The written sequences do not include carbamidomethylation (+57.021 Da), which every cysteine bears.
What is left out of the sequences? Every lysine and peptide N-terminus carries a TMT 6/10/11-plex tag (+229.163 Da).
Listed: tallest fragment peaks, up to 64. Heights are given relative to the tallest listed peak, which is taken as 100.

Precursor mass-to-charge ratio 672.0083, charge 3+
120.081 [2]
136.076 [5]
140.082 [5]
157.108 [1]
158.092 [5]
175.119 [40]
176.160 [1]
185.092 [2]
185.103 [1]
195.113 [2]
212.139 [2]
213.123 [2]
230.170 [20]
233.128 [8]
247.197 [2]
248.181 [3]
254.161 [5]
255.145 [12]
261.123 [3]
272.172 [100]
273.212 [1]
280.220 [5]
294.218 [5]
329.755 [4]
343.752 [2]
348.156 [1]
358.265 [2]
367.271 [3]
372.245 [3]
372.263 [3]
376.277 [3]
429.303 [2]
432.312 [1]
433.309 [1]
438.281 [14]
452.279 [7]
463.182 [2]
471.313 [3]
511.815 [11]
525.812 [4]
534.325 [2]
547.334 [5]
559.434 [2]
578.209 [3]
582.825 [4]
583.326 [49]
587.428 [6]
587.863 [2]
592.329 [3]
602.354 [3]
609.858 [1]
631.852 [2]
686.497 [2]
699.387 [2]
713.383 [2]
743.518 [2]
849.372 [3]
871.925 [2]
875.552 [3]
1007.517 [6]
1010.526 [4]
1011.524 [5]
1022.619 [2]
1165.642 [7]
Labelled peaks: 175.119 = y(1) +R, 272.172 = y(2) +P, 849.372 = y(7), 587.428 = b(1) +K, 294.218 = b(1)^2, 686.497 = b(2) +V, 343.752 = b(2)^2, 743.518 = b(3) +G, 372.263 = b(3)^2, 452.279 = b(4)^2 +C, 525.812 = b(5)^2 +F, 1165.642 = b(6) +D, 583.326 = b(6)^2, 631.852 = b(7)^2 +P, 713.383 = b(8)^2 +Y, 871.925 = b(11)^2 +SDD, 157.108 = y(1)-18, 158.092 = y(1)-17, 254.161 = y(2)-18, 255.145 = y(2)-17, 559.434 = a(1), 233.128 = int. PY-28, 261.123 = int. PY, 348.156 = int. PYS, 463.182 = int. DPYS, 578.209 = int. PYSDD, 120.081 = imm. F, 136.076 = imm. Y, 230.170 = whole tag
Candidates:
- KVGCFDPYSDDPR | near certain
Chemical formula: C83[13C]8H138N20[15N]2O27S
Calculated mass: 2013.0032 Da
Precursor error: -0.0 ppm
Share of listed intensity explained: 73%
Cleavages seen: 10 of 12
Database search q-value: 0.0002
Organism: Rattus norvegicus
Precursor neutral mass: 2013.003 Da

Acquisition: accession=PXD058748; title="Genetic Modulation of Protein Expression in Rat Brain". Sample source (organism): Rattus norvegicus. Experimental condition: material: whole brain. Proteins were proteolysed with trypsin. MS2 spectra: HCD, acquired on Orbitrap Fusion.